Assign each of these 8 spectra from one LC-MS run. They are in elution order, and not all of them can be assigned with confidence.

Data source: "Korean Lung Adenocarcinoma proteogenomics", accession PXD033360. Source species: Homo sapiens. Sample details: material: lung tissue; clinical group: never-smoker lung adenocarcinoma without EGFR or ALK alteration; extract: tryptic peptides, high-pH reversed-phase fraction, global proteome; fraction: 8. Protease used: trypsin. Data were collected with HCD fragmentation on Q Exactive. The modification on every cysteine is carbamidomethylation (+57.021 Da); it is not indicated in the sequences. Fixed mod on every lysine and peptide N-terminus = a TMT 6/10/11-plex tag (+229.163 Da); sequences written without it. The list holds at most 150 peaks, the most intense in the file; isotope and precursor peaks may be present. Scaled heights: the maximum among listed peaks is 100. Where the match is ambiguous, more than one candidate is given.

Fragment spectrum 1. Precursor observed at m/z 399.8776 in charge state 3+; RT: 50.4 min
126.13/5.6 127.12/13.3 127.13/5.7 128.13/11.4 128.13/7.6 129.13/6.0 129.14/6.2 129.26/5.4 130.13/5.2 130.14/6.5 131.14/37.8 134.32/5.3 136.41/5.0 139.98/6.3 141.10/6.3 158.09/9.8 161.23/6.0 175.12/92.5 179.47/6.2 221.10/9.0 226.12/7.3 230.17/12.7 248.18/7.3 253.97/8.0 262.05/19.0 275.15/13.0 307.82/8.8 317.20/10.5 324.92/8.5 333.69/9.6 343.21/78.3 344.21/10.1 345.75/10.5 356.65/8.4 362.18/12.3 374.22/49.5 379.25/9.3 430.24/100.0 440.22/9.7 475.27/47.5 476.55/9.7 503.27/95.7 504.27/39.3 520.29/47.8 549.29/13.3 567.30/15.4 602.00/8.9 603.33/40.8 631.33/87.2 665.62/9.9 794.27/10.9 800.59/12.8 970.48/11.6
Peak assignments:
- y1 +R, 175.12
- y3 +PA, 343.21
- y4 +S, 430.24
- y5 +H, 567.30
- b1 +S, 317.20
- b2 +G, 374.22
- b3 +E, 503.27
- b4 +Q, 631.33
- y1-NH3, 158.09
- y5-H2O, 549.29
- y5-H2O(2+), 275.15
- a3, 475.27
- a4, 603.33
- intact tag, 230.17
- tag reporter, 126.13
- tag reporter, 127.12
- tag reporter, 127.13
- tag reporter, 128.13
- tag reporter, 128.13
- tag reporter, 129.13
- tag reporter, 129.14
- tag reporter, 130.13
- tag reporter, 130.14
- tag reporter, 131.14
- y3 M+1, 344.21
- b3 M+1, 504.27
Plausible peptides:
  SGEQHSPAR (very high)
Modified residues: only the fixed ones | Molecular formula: C46[13C]4H81N16[15N]O17 | Calculated mass: 1196.6101 Da | Error: +0.7 ppm | Order taken from the database: P7-A8

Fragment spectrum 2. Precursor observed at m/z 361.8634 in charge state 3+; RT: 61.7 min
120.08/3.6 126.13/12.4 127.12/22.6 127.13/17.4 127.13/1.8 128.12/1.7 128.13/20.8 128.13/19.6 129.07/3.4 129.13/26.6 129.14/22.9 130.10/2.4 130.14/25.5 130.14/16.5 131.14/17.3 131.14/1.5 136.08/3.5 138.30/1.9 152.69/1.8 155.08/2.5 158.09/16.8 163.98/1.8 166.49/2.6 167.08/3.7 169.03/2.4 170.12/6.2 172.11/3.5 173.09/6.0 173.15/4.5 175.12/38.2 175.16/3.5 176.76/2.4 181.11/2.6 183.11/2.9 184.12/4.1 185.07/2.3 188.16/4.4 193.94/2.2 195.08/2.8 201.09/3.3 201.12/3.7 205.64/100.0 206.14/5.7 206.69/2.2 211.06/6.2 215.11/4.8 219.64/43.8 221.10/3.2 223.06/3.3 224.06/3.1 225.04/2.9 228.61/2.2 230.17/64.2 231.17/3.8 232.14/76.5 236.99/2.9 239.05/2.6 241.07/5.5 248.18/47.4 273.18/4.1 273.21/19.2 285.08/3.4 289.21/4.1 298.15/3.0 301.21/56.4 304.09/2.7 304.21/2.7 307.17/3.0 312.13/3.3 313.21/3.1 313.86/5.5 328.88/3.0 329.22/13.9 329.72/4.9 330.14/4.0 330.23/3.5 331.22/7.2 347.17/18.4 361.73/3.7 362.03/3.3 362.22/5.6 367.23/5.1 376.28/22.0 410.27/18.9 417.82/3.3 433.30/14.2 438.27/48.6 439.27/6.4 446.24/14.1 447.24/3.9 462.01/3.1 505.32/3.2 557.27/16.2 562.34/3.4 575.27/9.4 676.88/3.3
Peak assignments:
- y1 +R, 175.12
- y2 +G, 232.14
- y3 +D, 347.17
- y4 +V, 446.24
- y5 +E, 575.27
- b1 +A, 301.21
- b2 +H, 438.27
- b2(2+), 219.64
- y1-NH3, 158.09
- y2-NH3, 215.11
- y3-NH3, 330.14
- y5-H2O, 557.27
- a1, 273.21
- a2, 410.27
- int AE-CO, 173.09
- int AE, 201.09
- intact tag, 230.17
- tag reporter, 126.13
- tag reporter, 127.12
- tag reporter, 127.13
- tag reporter, 127.13
- tag reporter, 128.12
- tag reporter, 128.13
- tag reporter, 128.13
- tag reporter, 129.13
- tag reporter, 129.14
- tag reporter, 130.14
- tag reporter, 130.14
- tag reporter, 131.14
- tag reporter, 131.14
- intact tag M+1, 231.17
- b2 M+1, 439.27
- y4 M+1, 447.24
Plausible peptides:
  AHAEVDGR (high)
Modified residues: only the fixed ones | Molecular formula: C42[13C]4H75N14[15N]O15 | Calculated mass: 1082.5672 Da | Error: +1.1 ppm | Order taken from the database: none

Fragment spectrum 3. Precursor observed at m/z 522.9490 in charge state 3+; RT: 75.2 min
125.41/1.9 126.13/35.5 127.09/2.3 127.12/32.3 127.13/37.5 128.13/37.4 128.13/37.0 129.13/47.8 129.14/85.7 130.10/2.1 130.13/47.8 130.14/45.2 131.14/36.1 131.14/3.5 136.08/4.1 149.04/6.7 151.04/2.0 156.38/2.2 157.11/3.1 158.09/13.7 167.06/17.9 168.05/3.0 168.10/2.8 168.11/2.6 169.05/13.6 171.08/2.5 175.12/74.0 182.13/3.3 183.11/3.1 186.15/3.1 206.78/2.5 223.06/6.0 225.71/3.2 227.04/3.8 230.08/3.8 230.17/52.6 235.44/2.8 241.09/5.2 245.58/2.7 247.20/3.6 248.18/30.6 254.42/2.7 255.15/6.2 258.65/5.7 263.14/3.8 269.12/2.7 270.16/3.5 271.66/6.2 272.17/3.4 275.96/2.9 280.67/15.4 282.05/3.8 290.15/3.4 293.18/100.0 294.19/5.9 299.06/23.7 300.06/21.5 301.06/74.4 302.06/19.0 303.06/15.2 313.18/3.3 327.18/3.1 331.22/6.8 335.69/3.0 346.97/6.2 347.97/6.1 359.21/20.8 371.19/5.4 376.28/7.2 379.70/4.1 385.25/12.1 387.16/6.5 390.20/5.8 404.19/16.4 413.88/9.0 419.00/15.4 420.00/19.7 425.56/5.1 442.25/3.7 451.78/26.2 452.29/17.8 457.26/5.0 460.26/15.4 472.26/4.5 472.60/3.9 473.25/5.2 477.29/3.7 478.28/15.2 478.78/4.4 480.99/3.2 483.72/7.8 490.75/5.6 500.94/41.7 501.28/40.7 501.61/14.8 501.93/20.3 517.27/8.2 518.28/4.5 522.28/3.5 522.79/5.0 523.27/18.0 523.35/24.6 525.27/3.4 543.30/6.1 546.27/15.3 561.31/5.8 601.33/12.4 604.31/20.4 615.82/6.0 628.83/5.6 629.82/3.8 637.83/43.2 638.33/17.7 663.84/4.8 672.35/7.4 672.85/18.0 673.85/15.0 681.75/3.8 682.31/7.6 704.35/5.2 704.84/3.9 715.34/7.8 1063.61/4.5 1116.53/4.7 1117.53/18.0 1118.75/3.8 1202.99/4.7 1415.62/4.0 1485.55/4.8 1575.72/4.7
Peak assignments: none
Plausible peptides: unassigned

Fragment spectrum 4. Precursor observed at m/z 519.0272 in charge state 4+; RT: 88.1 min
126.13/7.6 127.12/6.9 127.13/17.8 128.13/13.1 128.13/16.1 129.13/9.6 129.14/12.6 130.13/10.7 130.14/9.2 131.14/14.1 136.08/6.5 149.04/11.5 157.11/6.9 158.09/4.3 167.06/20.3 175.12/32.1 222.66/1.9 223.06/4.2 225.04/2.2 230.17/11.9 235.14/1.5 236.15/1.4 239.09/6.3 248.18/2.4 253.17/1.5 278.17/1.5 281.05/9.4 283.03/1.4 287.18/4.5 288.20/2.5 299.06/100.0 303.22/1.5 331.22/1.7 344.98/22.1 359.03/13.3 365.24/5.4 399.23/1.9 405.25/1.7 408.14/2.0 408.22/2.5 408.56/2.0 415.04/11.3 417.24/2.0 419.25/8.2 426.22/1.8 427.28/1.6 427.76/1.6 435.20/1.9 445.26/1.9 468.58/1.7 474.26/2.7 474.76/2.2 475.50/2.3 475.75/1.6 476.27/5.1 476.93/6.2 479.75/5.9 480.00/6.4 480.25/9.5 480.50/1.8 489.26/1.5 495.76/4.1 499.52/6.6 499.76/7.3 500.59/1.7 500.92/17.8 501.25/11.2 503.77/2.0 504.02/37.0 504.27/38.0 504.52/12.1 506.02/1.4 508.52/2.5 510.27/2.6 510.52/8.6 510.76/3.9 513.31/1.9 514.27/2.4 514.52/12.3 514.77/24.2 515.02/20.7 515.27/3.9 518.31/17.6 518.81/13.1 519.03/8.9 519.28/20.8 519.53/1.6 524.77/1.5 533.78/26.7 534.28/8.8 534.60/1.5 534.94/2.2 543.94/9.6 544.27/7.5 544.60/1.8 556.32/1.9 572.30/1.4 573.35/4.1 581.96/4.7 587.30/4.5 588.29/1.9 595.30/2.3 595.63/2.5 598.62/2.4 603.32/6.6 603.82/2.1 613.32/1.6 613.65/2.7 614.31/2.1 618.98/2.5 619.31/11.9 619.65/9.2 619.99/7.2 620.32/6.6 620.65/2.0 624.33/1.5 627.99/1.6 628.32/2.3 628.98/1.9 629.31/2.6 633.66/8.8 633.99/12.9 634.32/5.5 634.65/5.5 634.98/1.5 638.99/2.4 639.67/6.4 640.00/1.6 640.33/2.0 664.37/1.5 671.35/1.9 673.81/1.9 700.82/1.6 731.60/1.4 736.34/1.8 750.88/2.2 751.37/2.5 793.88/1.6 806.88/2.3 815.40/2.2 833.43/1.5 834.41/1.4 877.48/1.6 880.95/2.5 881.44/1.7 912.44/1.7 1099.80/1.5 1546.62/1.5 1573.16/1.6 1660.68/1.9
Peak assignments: none
Plausible peptides: no peptide assigned

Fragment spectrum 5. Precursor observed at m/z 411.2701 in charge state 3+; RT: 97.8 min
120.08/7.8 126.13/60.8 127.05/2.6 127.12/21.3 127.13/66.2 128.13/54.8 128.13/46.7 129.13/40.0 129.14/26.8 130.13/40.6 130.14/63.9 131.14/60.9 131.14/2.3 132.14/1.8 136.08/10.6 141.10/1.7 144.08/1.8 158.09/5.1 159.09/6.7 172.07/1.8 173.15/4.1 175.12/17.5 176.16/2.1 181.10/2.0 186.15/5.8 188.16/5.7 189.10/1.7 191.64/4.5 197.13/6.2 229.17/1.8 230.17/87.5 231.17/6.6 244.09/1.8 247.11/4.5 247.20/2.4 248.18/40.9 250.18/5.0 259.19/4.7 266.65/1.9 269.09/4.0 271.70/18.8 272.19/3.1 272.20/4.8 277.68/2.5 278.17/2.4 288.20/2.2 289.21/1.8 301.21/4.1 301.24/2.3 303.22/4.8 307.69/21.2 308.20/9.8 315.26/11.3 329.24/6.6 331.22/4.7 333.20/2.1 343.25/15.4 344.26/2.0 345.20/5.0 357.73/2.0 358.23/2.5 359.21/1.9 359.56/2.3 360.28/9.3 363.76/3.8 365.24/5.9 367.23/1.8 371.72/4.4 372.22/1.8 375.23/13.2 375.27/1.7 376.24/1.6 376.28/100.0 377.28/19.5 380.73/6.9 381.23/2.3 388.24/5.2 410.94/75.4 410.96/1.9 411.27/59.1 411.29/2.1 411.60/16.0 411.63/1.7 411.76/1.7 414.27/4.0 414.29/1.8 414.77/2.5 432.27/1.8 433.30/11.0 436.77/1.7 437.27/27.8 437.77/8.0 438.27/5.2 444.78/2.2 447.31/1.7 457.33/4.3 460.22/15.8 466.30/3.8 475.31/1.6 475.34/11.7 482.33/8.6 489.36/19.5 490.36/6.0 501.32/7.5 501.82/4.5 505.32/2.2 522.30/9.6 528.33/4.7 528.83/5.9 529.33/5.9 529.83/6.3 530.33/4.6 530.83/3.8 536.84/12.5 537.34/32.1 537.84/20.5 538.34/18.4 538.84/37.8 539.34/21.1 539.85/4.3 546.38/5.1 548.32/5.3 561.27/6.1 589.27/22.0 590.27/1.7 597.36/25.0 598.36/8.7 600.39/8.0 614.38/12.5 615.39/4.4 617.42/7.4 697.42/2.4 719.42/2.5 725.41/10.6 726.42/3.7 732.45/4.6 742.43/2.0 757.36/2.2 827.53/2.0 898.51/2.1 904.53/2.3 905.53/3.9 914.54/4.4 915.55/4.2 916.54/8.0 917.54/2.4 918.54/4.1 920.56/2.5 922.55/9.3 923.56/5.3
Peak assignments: none
Plausible peptides: no reliable match

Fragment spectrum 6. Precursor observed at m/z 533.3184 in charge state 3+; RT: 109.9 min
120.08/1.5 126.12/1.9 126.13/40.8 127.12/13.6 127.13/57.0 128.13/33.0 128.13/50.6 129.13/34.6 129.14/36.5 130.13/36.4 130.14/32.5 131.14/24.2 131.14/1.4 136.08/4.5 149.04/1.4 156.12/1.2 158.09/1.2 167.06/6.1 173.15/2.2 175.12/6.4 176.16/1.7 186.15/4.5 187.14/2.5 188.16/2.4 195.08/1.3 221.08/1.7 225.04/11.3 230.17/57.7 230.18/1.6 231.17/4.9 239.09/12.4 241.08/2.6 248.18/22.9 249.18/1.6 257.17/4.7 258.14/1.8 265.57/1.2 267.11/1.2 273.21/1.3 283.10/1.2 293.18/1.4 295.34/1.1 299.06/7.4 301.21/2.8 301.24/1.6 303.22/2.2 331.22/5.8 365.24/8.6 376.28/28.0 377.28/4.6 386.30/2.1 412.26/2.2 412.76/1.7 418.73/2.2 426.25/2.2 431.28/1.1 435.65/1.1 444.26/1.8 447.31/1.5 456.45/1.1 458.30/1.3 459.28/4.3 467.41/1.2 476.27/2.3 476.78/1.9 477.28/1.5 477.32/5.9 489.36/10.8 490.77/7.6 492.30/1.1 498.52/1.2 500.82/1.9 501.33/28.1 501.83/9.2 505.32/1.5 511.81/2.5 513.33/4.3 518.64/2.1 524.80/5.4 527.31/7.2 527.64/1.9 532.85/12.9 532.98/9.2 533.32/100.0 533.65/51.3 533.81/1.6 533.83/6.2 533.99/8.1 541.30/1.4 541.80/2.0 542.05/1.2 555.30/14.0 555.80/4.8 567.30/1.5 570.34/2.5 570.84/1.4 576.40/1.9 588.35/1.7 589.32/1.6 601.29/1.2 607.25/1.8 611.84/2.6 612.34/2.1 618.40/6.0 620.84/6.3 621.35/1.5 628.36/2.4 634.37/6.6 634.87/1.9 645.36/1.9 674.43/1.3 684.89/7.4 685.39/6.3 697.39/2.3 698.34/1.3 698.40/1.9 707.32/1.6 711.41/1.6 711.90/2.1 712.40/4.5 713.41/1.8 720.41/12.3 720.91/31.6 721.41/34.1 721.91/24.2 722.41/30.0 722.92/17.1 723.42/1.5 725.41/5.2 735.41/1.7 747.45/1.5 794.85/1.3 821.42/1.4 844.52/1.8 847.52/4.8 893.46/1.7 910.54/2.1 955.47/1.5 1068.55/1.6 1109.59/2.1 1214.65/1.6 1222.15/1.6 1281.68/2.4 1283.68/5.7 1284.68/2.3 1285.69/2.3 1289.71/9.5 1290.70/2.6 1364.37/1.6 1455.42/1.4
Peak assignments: none
Plausible peptides: unassigned

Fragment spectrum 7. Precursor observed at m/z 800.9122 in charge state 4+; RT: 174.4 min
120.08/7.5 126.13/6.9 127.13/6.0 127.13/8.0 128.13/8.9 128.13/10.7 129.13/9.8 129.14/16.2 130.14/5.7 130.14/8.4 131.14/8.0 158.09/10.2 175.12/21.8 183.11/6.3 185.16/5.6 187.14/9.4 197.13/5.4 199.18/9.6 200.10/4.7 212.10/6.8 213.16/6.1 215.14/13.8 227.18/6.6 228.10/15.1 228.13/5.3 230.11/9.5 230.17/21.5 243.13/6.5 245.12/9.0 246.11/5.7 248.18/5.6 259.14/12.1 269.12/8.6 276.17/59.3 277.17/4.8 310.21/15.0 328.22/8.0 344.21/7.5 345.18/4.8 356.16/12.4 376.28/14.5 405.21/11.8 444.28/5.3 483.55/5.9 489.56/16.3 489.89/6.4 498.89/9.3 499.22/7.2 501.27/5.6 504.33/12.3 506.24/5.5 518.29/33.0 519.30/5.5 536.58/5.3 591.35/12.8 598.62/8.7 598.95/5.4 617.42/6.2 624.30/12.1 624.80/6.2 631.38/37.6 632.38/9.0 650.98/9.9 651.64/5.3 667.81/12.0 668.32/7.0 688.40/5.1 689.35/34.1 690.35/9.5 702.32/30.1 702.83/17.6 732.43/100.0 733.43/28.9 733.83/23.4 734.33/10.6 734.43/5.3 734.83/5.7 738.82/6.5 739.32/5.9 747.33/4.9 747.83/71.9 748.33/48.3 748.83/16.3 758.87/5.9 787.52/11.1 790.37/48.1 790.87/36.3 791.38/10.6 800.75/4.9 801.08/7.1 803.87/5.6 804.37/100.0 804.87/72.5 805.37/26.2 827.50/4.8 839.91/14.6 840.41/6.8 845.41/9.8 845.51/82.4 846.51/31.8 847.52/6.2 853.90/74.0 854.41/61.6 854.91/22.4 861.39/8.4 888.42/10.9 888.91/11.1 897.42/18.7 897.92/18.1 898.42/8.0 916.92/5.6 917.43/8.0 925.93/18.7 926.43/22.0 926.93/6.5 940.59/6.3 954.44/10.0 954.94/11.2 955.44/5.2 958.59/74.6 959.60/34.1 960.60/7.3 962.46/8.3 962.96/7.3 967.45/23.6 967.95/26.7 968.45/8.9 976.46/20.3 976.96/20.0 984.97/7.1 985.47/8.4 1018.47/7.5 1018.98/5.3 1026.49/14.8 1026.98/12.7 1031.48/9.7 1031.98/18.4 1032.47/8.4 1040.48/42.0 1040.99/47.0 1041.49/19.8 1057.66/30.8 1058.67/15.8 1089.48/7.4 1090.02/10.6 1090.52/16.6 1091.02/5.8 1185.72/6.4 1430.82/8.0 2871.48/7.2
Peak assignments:
- y1 +R, 175.12
- y2 +T, 276.17
- y3 +E, 405.21
- y4 +L, 518.29
- y5 +L, 631.38
- y6 +T, 732.43
- y7 +L, 845.51
- y8 +L, 958.59
- y9 +V, 1057.66
- y10 +Q, 1185.72
- y13 +SGT, 1430.82
- b1 +N, 344.21
- y1-NH3, 158.09
- y2-NH3, 259.14
- y4-NH3, 501.27
- y7-H2O, 827.50
- y8-H2O, 940.59
- b4-CH4SO, 689.35
- b6-CH4SO, 861.39
- int SGT-H2O, 228.10
- int SGT, 246.11
- int LLT-H2O, 310.21
- int LLT, 328.22
- int VSGT, 345.18
- immonium F, 120.08
- intact tag, 230.17
- tag reporter, 126.13
- tag reporter, 127.13
- tag reporter, 127.13
- tag reporter, 128.13
- tag reporter, 128.13
- tag reporter, 129.13
- tag reporter, 129.14
- tag reporter, 130.14
- tag reporter, 130.14
- tag reporter, 131.14
- y2 M+1, 277.17
- y4 M+1, 519.30
- y5 M+1, 632.38
- b4-CH4SO M+1, 690.35
- y6 M+1, 733.43
- y6 M+2, 734.43
- y7 M+1, 846.51
- y7 M+2, 847.52
- y8 M+1, 959.60
- y8 M+2, 960.60
- y9 M+1, 1058.67
Plausible peptides:
  NM(ox)FDGDRTESCLVSGTQVLLTLLETR (high)
Modified residues: oxidation on M2 | Molecular formula: C132[13C]4H227N36[15N]O47S2 | Calculated mass: 3199.6056 Da | Error: +4.4 ppm | Order taken from the database: M2-V13, S14-T16

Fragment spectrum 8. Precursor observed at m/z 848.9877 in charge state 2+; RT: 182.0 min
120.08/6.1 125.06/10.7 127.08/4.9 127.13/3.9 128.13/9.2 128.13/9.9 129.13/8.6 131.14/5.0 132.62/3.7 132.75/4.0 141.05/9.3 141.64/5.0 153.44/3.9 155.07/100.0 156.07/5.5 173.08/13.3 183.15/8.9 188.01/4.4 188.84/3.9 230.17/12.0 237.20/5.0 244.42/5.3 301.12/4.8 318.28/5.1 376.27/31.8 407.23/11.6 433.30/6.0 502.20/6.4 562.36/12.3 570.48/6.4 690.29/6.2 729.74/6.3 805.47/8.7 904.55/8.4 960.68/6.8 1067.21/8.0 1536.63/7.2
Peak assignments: none
Plausible peptides: not identified